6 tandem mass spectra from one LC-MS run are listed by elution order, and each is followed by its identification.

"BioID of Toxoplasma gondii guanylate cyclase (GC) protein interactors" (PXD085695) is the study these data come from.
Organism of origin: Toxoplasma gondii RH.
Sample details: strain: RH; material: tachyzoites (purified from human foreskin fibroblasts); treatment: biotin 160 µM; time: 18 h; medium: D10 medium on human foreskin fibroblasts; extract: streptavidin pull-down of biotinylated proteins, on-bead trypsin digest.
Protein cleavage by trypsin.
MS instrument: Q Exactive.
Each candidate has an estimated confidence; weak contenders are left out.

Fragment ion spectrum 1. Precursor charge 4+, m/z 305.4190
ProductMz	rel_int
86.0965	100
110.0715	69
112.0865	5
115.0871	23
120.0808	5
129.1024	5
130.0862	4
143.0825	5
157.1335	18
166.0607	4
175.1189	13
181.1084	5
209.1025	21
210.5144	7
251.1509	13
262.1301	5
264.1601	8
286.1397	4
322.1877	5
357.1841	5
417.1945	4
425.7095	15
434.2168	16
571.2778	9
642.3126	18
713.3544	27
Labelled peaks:
L/I immonium	86.0965
H immonium	110.0715
R-NH3 immonium	112.0865
internal AA-CO	115.0871
internal AA	143.0825
a2	157.1335
y1	175.1189
y3-NH3^2+	209.1025
internal LH	251.1509
y4^2+	286.1397
internal ALH	322.1877
y6^2+	357.1841
y3-NH3	417.1945
y7^2+	425.7095
y3	434.2168
y4	571.2778
y5	642.3126
y6	713.3544
Leading candidate: LAALHAAHQMR
Est. probability: 99%
Measured neutral mass: 1217.647 Da

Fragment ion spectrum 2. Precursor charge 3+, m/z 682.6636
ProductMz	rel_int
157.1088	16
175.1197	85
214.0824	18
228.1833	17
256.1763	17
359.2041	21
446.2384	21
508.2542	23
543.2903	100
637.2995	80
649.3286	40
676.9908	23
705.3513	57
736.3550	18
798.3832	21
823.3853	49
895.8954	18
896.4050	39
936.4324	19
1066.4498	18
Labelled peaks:
y1-H2O	157.1088
y1	175.1197
a2	228.1833
b2	256.1763
y4	508.2542
y5	637.2995
parent-NH3^3+	676.9908
b13^2+	705.3513
b15^2+	798.3832
b17^2+	936.4324
y9	1066.4498
Leading candidate: RVPAQSQGRGEQDEGFER
Est. probability: 90%
Measured neutral mass: 2044.969 Da

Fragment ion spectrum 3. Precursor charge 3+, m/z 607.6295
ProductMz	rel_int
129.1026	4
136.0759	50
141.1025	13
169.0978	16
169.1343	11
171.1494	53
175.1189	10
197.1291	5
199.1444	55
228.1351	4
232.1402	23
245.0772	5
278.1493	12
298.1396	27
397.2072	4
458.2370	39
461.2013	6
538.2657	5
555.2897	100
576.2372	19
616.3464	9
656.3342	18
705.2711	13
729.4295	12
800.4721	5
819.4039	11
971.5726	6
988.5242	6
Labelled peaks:
Y immonium	136.0759
internal PA-CO	141.1025
internal PA	169.0978
internal VP-CO	169.1343
a2	171.1494
y1	175.1189
internal VP	197.1291
b2	199.1444
y2	232.1402
internal DE	245.0772
y5^2+	278.1493
internal PAE	298.1396
internal VPAE	397.2072
y4	458.2370
internal PAEY	461.2013
y5-NH3	538.2657
y5	555.2897
y6	656.3342
internal PAEYDE	705.2711
y7	819.4039
Leading candidate: VVVPAEYDEYTPPEGR
Est. probability: 90%
Measured neutral mass: 1819.867 Da

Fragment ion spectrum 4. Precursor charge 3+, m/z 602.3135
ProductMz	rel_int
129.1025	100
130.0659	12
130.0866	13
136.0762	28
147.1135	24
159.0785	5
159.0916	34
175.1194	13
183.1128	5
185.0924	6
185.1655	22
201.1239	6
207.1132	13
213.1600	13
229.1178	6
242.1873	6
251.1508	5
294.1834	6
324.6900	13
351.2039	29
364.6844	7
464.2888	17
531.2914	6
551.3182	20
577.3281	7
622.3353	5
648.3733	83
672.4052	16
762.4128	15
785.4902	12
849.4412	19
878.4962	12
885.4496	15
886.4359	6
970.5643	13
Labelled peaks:
y1-H2O	129.1025
y1-NH3	130.0866
y1	147.1135
internal AS	159.0785
W immonium	159.0916
internal SL-H2O	183.1128
internal PS	185.0924
internal SL	201.1239
internal VE	229.1178
b2	242.1873
y2	294.1834
y6^2+	324.6900
y3	351.2039
y4	464.2888
y5	551.3182
y6	648.3733
y7	762.4128
y8	849.4412
b7	885.4496
Leading candidate: IKVEWNDASNPSLGFK
Est. probability: 99%
Measured neutral mass: 1803.919 Da

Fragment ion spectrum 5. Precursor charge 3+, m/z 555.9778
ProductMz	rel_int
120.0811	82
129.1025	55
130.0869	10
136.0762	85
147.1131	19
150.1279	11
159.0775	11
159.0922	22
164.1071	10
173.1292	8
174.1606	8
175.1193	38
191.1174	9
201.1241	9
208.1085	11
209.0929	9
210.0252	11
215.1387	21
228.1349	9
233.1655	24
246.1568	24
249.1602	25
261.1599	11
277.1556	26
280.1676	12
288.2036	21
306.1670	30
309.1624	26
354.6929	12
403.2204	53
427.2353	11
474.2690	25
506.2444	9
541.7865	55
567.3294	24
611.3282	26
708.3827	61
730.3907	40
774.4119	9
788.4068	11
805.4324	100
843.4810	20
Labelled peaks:
F immonium	120.0811
Y immonium	136.0762
y1	175.1193
b2-H2O	208.1085
b2-NH3	209.0929
internal FI-CO	233.1655
internal IY-CO	249.1602
internal FI	261.1599
internal IY	277.1556
y2	288.2036
y5^2+	306.1670
y6^2+	354.6929
y7^2+	403.2204
y4	474.2690
b5-H2O	567.3294
y5	611.3282
y6	708.3827
b6-H2O	730.3907
y7-NH3	788.4068
y7	805.4324
b7-H2O	843.4810
Leading candidate: QPVFIYIPPHGELR
Est. probability: 90%
Measured neutral mass: 1664.912 Da

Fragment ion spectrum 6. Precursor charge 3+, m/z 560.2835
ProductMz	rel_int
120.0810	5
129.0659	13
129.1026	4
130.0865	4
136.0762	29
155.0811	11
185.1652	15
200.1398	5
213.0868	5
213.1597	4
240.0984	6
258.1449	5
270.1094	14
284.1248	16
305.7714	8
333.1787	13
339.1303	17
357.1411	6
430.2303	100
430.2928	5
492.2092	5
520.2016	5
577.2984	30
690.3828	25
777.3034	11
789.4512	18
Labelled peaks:
F immonium	120.0810
y1-H2O	129.1026
y1-NH3	130.0865
Y immonium	136.0762
internal PG	155.0811
internal IV-CO	185.1652
internal PD	213.0868
internal IV	213.1597
b2-H2O	240.0984
y2-H2O	258.1449
internal PDG	270.1094
internal PGE	284.1248
y3	333.1787
internal PDGS	357.1411
y4	430.2303
internal PDGSY	520.2016
y5	577.2984
y6	690.3828
b7	777.3034
y7	789.4512
Leading candidate: EQPDGSYIVLFPGEK
Est. probability: 90%
Measured neutral mass: 1677.829 Da